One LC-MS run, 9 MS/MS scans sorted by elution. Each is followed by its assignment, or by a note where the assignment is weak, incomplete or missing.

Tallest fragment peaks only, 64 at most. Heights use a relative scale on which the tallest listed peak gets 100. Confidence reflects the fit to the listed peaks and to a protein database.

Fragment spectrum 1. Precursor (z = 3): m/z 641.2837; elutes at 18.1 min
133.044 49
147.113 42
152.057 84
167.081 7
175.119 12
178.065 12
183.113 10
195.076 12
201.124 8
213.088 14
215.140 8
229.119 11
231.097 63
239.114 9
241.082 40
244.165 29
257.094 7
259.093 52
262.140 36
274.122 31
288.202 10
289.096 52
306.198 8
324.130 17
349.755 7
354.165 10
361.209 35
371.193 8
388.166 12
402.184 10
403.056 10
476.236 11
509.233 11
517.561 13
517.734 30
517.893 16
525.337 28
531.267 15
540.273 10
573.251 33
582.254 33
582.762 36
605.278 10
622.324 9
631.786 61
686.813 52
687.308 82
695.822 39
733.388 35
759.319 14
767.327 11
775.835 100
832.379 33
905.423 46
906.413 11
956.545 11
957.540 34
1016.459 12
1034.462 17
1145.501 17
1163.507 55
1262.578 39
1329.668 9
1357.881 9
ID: EELC(+57.02)QVEEGDKEDVDK [0.99]
Mass error: +1.8 ppm
Intensity explained: 70%
Protein: Aldehyde dehydrogenase 1A1 (ALDH1A1, P00352)
Order not fixed by the main ion series: G9-K11
Fragment ions:
133.044 49 C(cam) immonium
147.113 42 y1
152.057 84 ?
167.081 7 ?
175.119 12 ?
178.065 12 ?
183.113 10 ?
195.076 12 ?
201.124 8 internal-VE-CO
213.088 14 ?
215.140 8 ?
229.119 11 internal-VE
231.097 63 a2
239.114 9 ?
241.082 40 b2-H2O
244.165 29 ?
257.094 7 ?
259.093 52 b2
262.140 36 y2
274.122 31 internal-LC(+57.02)
288.202 10 ?
289.096 52 internal-C(+57.02)Q
306.198 8 ?
324.130 17 ?
349.755 7 ?
354.165 10 b3-H2O
361.209 35 y3
371.193 8 ?
388.166 12 internal-C(+57.02)QV
402.184 10 internal-LC(+57.02)Q
403.056 10 ?
476.236 11 y4
509.233 11 ?
517.561 13 y13+++
517.734 30 y9++
517.893 16 y13+++ 13C
525.337 28 ?
531.267 15 ?
540.273 10 ?
573.251 33 y10-H2O++
582.254 33 y10++
582.762 36 ?
605.278 10 y5
622.324 9 ?
631.786 61 y11++
686.813 52 y12-H2O++
687.308 82 y12-NH3++
695.822 39 y12++
733.388 35 ?
759.319 14 ?
767.327 11 y13-NH3++
775.835 100 y13++
832.379 33 y14++
905.423 46 y8
906.413 11 ?
956.545 11 ?
957.540 34 ?
1016.459 12 y9-H2O
1034.462 17 y9
1145.501 17 y10-H2O
1163.507 55 y10
1262.578 39 y11
1329.668 9 ?
1357.881 9 ?

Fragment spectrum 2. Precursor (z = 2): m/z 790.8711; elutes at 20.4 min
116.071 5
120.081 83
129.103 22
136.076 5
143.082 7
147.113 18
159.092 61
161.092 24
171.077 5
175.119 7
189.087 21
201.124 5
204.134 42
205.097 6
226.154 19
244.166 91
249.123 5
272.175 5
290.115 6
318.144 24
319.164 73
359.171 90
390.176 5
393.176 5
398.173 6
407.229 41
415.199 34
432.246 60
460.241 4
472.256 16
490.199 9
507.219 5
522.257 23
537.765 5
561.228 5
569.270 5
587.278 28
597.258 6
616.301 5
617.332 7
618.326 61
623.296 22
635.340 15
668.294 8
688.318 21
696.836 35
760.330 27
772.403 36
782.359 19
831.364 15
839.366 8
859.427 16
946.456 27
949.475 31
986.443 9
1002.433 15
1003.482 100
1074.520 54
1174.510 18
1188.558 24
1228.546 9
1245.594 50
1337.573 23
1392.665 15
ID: STFGNAGSSHLDYPK [0.99]
Mass error: +0.6 ppm
Intensity explained: 59%
Protein: Cell cycle checkpoint protein RAD1 (RAD1, O60671)
Order not fixed by the main ion series: S1-T2
Fragment ions:
116.071 5 ?
120.081 83 F immonium
129.103 22 y1-H2O
136.076 5 Y immonium
143.082 7 ?
147.113 18 y1
159.092 61 ?
161.092 24 a2
171.077 5 b2-H2O
175.119 7 ?
189.087 21 b2
201.124 5 ?
204.134 42 ?
205.097 6 internal-FG
226.154 19 y2-H2O
244.166 91 y2
249.123 5 internal-TF
272.175 5 ?
290.115 6 ?
318.144 24 b3-H2O
319.164 73 ?
359.171 90 ?
390.176 5 internal-FGNA
393.176 5 b4
398.173 6 ?
407.229 41 y3
415.199 34 ?
432.246 60 ?
460.241 4 ?
472.256 16 ?
490.199 9 b5-NH3
507.219 5 b5
522.257 23 y4
537.765 5 y10++
561.228 5 b6-NH3
569.270 5 ?
587.278 28 ?
597.258 6 ?
616.301 5 ?
617.332 7 y5-H2O
618.326 61 ?
623.296 22 y12++
635.340 15 y5
668.294 8 ?
688.318 21 y13-NH3++
696.836 35 y13++
760.330 27 ?
772.403 36 y6
782.359 19 parent-NH3++
831.364 15 ?
839.366 8 ?
859.427 16 y7
946.456 27 y8
949.475 31 ?
986.443 9 ?
1002.433 15 ?
1003.482 100 y9
1074.520 54 y10
1174.510 18 b12
1188.558 24 y11
1228.546 9 y12-NH3
1245.594 50 y12
1337.573 23 b13
1392.665 15 y13

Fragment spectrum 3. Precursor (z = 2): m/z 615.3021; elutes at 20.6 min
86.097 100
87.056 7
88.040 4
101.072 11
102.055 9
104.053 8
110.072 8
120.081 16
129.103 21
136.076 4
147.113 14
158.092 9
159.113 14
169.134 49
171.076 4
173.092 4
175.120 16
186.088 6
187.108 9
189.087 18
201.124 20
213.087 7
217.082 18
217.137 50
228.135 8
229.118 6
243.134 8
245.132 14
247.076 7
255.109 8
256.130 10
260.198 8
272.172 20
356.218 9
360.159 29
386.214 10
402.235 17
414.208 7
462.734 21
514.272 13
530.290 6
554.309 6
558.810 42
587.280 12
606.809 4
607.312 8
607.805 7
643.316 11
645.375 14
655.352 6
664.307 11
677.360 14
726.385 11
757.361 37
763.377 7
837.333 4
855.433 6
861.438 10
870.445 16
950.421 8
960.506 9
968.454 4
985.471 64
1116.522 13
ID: LMDLNEQNPR [0.99]
Mass error: +2.1 ppm
Intensity explained: 52%
Protein: Serum paraoxonase/lactonase 3 (PON3, Q15166)
Order not fixed by the main ion series: none
Fragment ions:
86.097 100 L/I immonium
87.056 7 N immonium
88.040 4 D immonium
101.072 11 Q immonium
102.055 9 E immonium
104.053 8 M immonium
110.072 8 ?
120.081 16 ?
129.103 21 ?
136.076 4 ?
147.113 14 ?
158.092 9 y1-NH3
159.113 14 ?
169.134 49 ?
171.076 4 ?
173.092 4 ?
175.120 16 y1
186.088 6 ?
187.108 9 ?
189.087 18 ?
201.124 20 internal-DL-CO
213.087 7 ?
217.082 18 ?
217.137 50 a2
228.135 8 internal-LN
229.118 6 internal-DL
243.134 8 ?
245.132 14 b2
247.076 7 internal-MD
255.109 8 ?
256.130 10 ?
260.198 8 ?
272.172 20 y2
356.218 9 ?
360.159 29 b3
386.214 10 y3
402.235 17 ?
414.208 7 ?
462.734 21 ?
514.272 13 y4
530.290 6 ?
554.309 6 ?
558.810 42 ?
587.280 12 b5
606.809 4 ?
607.312 8 ?
607.805 7 ?
643.316 11 y5
645.375 14 ?
655.352 6 ?
664.307 11 ?
677.360 14 ?
726.385 11 ?
757.361 37 y6
763.377 7 ?
837.333 4 ?
855.433 6 ?
861.438 10 ?
870.445 16 y7
950.421 8 ?
960.506 9 ?
968.454 4 y8-NH3
985.471 64 y8
1116.522 13 y9

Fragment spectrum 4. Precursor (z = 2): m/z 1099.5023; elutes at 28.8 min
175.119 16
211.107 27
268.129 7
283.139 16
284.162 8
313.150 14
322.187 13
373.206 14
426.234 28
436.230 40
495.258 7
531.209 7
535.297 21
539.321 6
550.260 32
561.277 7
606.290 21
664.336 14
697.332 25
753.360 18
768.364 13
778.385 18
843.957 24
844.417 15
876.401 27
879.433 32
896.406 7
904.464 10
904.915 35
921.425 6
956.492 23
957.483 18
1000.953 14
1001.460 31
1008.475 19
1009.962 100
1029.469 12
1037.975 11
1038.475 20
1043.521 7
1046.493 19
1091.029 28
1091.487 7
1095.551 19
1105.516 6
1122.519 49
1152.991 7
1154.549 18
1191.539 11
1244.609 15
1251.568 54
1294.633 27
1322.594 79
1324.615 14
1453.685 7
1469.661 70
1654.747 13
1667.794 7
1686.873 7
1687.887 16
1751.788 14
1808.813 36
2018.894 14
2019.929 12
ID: (+42.01)-M(+15.99)LSGPGQFAENETNEVNFR [0.90]
Mass error: +7.0 ppm
Intensity explained: 43%
Protein: Elongin-C (ELOC, Q15369)
Order not fixed by the main ion series: M1-S3, G6-Q7
Fragment ions:
175.119 16 y1
211.107 27 ?
268.129 7 ?
283.139 16 internal-PGQ
284.162 8 ?
313.150 14 ?
322.187 13 y2
373.206 14 ?
426.234 28 ?
436.230 40 y3
495.258 7 ?
531.209 7 ?
535.297 21 y4
539.321 6 ?
550.260 32 ?
561.277 7 ?
606.290 21 ?
664.336 14 y5
697.332 25 ?
753.360 18 ?
768.364 13 ?
778.385 18 y6
843.957 24 ?
844.417 15 ?
876.401 27 b8
879.433 32 y7
896.406 7 y16-NH3++
904.464 10 ?
904.915 35 y16++
921.425 6 ?
956.492 23 ?
957.483 18 ?
1000.953 14 ?
1001.460 31 ?
1008.475 19 y8
1009.962 100 ?
1029.469 12 ?
1037.975 11 ?
1038.475 20 ?
1043.521 7 ?
1046.493 19 ?
1091.029 28 ?
1091.487 7 ?
1095.551 19 ?
1105.516 6 ?
1122.519 49 y9
1152.991 7 ?
1154.549 18 ?
1191.539 11 ?
1244.609 15 ?
1251.568 54 y10
1294.633 27 ?
1322.594 79 y11
1324.615 14 ?
1453.685 7 ?
1469.661 70 y12
1654.747 13 y14
1667.794 7 ?
1686.873 7 ?
1687.887 16 ?
1751.788 14 y15
1808.813 36 y16
2018.894 14 ?
2019.929 12 ?

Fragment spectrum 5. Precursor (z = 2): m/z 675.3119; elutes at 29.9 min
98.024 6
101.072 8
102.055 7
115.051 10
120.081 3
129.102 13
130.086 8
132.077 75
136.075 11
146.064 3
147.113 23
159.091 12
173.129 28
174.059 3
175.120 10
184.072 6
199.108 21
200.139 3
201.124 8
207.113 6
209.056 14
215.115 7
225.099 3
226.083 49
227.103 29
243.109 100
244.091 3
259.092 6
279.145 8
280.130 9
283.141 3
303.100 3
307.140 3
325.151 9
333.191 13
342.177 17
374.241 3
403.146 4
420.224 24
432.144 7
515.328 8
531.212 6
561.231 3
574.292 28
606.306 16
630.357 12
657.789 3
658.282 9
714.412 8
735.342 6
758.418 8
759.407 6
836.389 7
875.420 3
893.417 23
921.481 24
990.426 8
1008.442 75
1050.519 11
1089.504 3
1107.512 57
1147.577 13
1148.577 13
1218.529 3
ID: NQVN(+0.98)GTEWSWK [0.99]
Mass error: +3.3 ppm
Intensity explained: 53%
Protein: Exportin-1 (XPO1, O14980)
Order not fixed by the main ion series: N1-Q2
Fragment ions:
98.024 6 ?
101.072 8 Q immonium
102.055 7 E immonium
115.051 10 ?
120.081 3 ?
129.102 13 y1-H2O
130.086 8 y1-NH3
132.077 75 ?
136.075 11 ?
146.064 3 ?
147.113 23 y1
159.091 12 W immonium
173.129 28 ?
174.059 3 ?
175.120 10 ?
184.072 6 ?
199.108 21 ?
200.139 3 ?
201.124 8 ?
207.113 6 ?
209.056 14 ?
215.115 7 a2
225.099 3 b2-H2O
226.083 49 b2-NH3
227.103 29 ?
243.109 100 b2
244.091 3 ?
259.092 6 ?
279.145 8 ?
280.130 9 ?
283.141 3 ?
303.100 3 ?
307.140 3 ?
325.151 9 b3-NH3
333.191 13 y2
342.177 17 b3
374.241 3 ?
403.146 4 internal-N(+0.98)GTE
420.224 24 y3
432.144 7 ?
515.328 8 ?
531.212 6 ?
561.231 3 ?
574.292 28 ?
606.306 16 y4
630.357 12 ?
657.789 3 ?
658.282 9 ?
714.412 8 ?
735.342 6 y5
758.418 8 ?
759.407 6 ?
836.389 7 y6
875.420 3 ?
893.417 23 y7
921.481 24 ?
990.426 8 y8-H2O
1008.442 75 y8
1050.519 11 ?
1089.504 3 y9-H2O
1107.512 57 y9
1147.577 13 ?
1148.577 13 ?
1218.529 3 ?

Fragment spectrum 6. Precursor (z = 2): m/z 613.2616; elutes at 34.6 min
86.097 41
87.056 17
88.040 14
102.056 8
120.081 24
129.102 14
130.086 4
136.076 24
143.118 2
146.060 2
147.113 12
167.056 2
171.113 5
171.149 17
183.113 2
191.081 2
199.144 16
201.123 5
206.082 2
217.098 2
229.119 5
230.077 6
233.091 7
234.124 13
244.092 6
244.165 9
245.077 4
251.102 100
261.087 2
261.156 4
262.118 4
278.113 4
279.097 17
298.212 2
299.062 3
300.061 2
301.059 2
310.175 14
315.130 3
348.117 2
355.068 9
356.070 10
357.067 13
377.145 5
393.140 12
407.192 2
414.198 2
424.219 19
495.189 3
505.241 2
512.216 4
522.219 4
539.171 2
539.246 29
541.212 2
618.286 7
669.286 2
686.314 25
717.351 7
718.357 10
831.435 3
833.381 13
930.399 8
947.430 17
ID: DYNFFN(+0.98)NYK [0.95]
Mass error: -0.1 ppm
Intensity explained: 64%
Protein: Beta-galactoside alpha-2,6-sialyltransferase 1 (ST6GAL1, P15907)
Order not fixed by the main ion series: D1-Y2
Fragment ions:
86.097 41 ?
87.056 17 N immonium
88.040 14 a1
102.056 8 ?
120.081 24 F immonium
129.102 14 y1-H2O
130.086 4 y1-NH3
136.076 24 Y immonium
143.118 2 ?
146.060 2 ?
147.113 12 y1
167.056 2 ?
171.113 5 ?
171.149 17 ?
183.113 2 ?
191.081 2 ?
199.144 16 ?
201.123 5 ?
206.082 2 ?
217.098 2 ?
229.119 5 ?
230.077 6 internal-N(+0.98)N
233.091 7 ?
234.124 13 internal-NF-CO
244.092 6 ?
244.165 9 ?
245.077 4 ?
251.102 100 a2
261.087 2 b2-H2O
261.156 4 ?
262.118 4 internal-NF
278.113 4 internal-YN
279.097 17 b2
298.212 2 ?
299.062 3 ?
300.061 2 ?
301.059 2 ?
310.175 14 y2
315.130 3 ?
348.117 2 ?
355.068 9 ?
356.070 10 ?
357.067 13 ?
377.145 5 internal-FN(+0.98)N
393.140 12 b3
407.192 2 y3-NH3
414.198 2 ?
424.219 19 y3
495.189 3 ?
505.241 2 ?
512.216 4 ?
522.219 4 y4-NH3
539.171 2 ?
539.246 29 y4
541.212 2 ?
618.286 7 ?
669.286 2 y5-NH3
686.314 25 y5
717.351 7 ?
718.357 10 ?
831.435 3 ?
833.381 13 y6
930.399 8 y7-NH3
947.430 17 y7

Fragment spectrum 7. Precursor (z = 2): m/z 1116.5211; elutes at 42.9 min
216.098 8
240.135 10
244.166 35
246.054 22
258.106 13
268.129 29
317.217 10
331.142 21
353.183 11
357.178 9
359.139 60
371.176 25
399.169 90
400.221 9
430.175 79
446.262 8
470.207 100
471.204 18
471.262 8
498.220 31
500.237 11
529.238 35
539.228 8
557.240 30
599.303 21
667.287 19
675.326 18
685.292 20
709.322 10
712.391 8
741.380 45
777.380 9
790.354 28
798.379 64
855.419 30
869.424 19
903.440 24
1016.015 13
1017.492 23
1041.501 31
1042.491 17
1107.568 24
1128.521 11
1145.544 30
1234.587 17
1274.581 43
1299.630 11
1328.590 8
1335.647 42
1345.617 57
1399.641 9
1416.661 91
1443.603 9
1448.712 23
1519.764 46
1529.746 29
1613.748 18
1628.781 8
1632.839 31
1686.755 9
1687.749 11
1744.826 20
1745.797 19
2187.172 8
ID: C(+57.02)AALASQ(+0.98)IAAEQNLDNDEGLK [0.80]; C(+57.02)AALASQIAAEQNLDNDEGLK with an M+1 precursor [0.15]
Protein: Programmed cell death 6-interacting protein (PDCD6IP, Q8WUM4)
Fragment ions (top candidate):
216.098 8 ?
240.135 10 ?
244.166 35 ?
246.054 22 ?
258.106 13 ?
268.129 29 ?
317.217 10 y3
331.142 21 ?
353.183 11 ?
357.178 9 ?
359.139 60 ?
371.176 25 ?
399.169 90 ?
400.221 9 ?
430.175 79 ?
446.262 8 y4
470.207 100 ?
471.204 18 ?
471.262 8 ?
498.220 31 ?
500.237 11 ?
529.238 35 ?
539.228 8 ?
557.240 30 ?
599.303 21 ?
667.287 19 ?
675.326 18 y6
685.292 20 b7-H2O
709.322 10 ?
712.391 8 ?
741.380 45 ?
777.380 9 ?
790.354 28 y7
798.379 64 b8-H2O
855.419 30 ?
869.424 19 b9-H2O
903.440 24 y8
1016.015 13 ?
1017.492 23 y9
1041.501 31 ?
1042.491 17 ?
1107.568 24 ?
1128.521 11 y10-NH3
1145.544 30 y10
1234.587 17 ?
1274.581 43 y11
1299.630 11 ?
1328.590 8 y12-NH3
1335.647 42 ?
1345.617 57 y12
1399.641 9 y13-NH3
1416.661 91 y13
1443.603 9 ?
1448.712 23 ?
1519.764 46 ?
1529.746 29 y14
1613.748 18 ?
1628.781 8 ?
1632.839 31 ?
1686.755 9 ?
1687.749 11 ?
1744.826 20 ?
1745.797 19 y16
2187.172 8 ?

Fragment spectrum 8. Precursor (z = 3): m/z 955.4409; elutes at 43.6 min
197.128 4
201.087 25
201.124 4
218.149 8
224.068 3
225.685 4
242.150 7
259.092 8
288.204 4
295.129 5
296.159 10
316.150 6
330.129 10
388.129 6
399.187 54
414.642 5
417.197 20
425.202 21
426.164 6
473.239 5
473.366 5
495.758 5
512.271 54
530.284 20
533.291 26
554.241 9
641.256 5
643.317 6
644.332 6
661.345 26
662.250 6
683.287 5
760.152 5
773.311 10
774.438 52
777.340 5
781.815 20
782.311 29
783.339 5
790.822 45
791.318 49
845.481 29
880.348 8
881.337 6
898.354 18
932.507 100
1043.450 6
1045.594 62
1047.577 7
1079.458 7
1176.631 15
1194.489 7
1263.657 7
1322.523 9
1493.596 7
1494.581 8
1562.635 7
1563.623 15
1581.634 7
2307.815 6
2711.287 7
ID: (+43.01)-QLAEEEPMDTDQGNSMLSAIQSEVAK [0.90]
Mass error: +5.5 ppm
Intensity explained: 37%
Protein: Ubiquitin carboxyl-terminal hydrolase isozyme L5 (UCHL5, Q9Y5K5)
Order not fixed by the main ion series: Q1-N14, S22-V24, A25-K26
Fragment ions:
197.128 4 ?
201.087 25 ?
201.124 4 y2-NH3
218.149 8 y2
224.068 3 ?
225.685 4 ?
242.150 7 ?
259.092 8 ?
288.204 4 ?
295.129 5 ?
296.159 10 ?
316.150 6 internal-SEV
330.129 10 internal-AEE
388.129 6 ?
399.187 54 ?
414.642 5 ?
417.197 20 ?
425.202 21 ?
426.164 6 ?
473.239 5 ?
473.366 5 ?
495.758 5 ?
512.271 54 ?
530.284 20 ?
533.291 26 y5
554.241 9 ?
641.256 5 ?
643.317 6 ?
644.332 6 y6-NH3
661.345 26 y6
662.250 6 ?
683.287 5 ?
760.152 5 ?
773.311 10 ?
774.438 52 y7
777.340 5 ?
781.815 20 ?
782.311 29 ?
783.339 5 ?
790.822 45 ?
791.318 49 ?
845.481 29 y8
880.348 8 ?
881.337 6 ?
898.354 18 ?
932.507 100 y9
1043.450 6 ?
1045.594 62 y10
1047.577 7 ?
1079.458 7 ?
1176.631 15 y11
1194.489 7 ?
1263.657 7 y12
1322.523 9 ?
1493.596 7 ?
1494.581 8 ?
1562.635 7 ?
1563.623 15 ?
1581.634 7 ?
2307.815 6 ?
2711.287 7 ?

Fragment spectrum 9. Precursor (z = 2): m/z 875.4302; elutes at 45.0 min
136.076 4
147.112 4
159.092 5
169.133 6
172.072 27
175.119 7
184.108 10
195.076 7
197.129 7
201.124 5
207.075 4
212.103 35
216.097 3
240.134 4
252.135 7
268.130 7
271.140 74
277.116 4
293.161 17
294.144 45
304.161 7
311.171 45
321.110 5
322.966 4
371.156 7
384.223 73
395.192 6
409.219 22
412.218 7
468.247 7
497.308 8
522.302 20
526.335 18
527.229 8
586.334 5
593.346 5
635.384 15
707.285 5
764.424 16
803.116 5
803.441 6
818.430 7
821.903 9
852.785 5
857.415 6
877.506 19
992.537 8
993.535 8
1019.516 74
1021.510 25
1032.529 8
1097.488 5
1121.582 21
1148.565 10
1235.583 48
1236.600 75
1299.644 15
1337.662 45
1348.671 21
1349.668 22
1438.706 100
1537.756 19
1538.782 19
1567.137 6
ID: NPVTTDEDLEIIFSR with an M+1 precursor [0.90]
Intensity explained: 55%
Protein: Peptidyl-prolyl cis-trans isomerase-like 4 (PPIL4, Q8WUA2)
Order not fixed by the main ion series: N1-P2, F13-S14
Fragment ions:
136.076 4 ?
147.112 4 ?
159.092 5 ?
169.133 6 internal-PV-CO
172.072 27 ?
175.119 7 y1
184.108 10 a2
195.076 7 b2-NH3
197.129 7 internal-PV
201.124 5 internal-VT
207.075 4 ?
212.103 35 b2
216.097 3 ?
240.134 4 ?
252.135 7 ?
268.130 7 ?
271.140 74 ?
277.116 4 ?
293.161 17 b3-H2O
294.144 45 b3-NH3
304.161 7 ?
311.171 45 b3
321.110 5 ?
322.966 4 ?
371.156 7 ?
384.223 73 a4
395.192 6 b4-NH3
409.219 22 y3
412.218 7 b4
468.247 7 ?
497.308 8 ?
522.302 20 y4
526.335 18 ?
527.229 8 ?
586.334 5 ?
593.346 5 ?
635.384 15 y5
707.285 5 ?
764.424 16 y6
803.116 5 ?
803.441 6 ?
818.430 7 ?
821.903 9 ?
852.785 5 ?
857.415 6 ?
877.506 19 y7
992.537 8 y8
993.535 8 y8 13C
1019.516 74 ?
1021.510 25 ?
1032.529 8 ?
1097.488 5 ?
1121.582 21 y9
1148.565 10 ?
1235.583 48 ?
1236.600 75 y10
1299.644 15 ?
1337.662 45 y11
1348.671 21 ?
1349.668 22 ?
1438.706 100 y12
1537.756 19 y13
1538.782 19 ?
1567.137 6 ?

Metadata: The biological source of the sample is Homo sapiens. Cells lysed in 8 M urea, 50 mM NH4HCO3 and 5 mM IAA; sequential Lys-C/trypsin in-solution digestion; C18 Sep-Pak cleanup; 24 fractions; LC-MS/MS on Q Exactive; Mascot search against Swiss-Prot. Conditions of this sample: run type: fraction series; strain: Hep3B; material: cells; health: hepatocellular carcinoma; method: Q Exactive, data-dependent LC-MS/MS; fraction: fraction 1. Fragmented by HCD.